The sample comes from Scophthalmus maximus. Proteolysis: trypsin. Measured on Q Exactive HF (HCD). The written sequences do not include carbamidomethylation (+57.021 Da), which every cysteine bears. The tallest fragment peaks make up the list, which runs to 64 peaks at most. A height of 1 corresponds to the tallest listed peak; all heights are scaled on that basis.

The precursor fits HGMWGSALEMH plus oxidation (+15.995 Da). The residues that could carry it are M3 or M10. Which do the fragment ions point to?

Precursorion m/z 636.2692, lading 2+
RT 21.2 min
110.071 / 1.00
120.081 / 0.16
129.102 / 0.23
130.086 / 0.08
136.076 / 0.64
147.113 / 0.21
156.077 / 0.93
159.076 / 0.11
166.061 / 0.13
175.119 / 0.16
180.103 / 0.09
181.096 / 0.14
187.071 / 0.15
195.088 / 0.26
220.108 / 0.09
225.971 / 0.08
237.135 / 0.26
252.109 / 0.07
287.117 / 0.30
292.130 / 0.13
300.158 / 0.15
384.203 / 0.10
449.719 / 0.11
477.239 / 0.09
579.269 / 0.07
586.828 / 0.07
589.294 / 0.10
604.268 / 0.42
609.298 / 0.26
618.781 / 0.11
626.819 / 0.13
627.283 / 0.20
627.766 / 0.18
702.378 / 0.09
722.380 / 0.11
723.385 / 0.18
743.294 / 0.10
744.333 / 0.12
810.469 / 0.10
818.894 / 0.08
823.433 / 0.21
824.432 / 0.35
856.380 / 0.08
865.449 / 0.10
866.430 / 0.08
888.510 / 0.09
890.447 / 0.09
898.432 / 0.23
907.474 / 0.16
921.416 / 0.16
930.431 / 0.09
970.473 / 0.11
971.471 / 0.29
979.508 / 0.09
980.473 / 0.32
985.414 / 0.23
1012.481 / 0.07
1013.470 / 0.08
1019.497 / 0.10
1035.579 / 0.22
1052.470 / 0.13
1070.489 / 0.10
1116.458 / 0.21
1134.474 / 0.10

Take y(2) at 287.117, y(7) at 744.333 and b(9) at 985.414: this evidence fits M3 and not M10. With the modification at M3, the peptide reads HGM[Oxidation]WGSALEMH.

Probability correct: 95%
Assignments: immonium H = 110.071; y(1) = 156.077; precursor-CH4SO²⁺ = 604.268; y(2) = 287.117; b(2) = 195.088; b(9) = 985.414; b(10) = 1116.458; precursor-NH3²⁺ = 627.766; b(9)-CH4SO = 921.416; b(10)-CH4SO = 1052.470; y(7) = 744.333; b(7) = 743.294; y(10) = 1134.474; b(8) = 856.380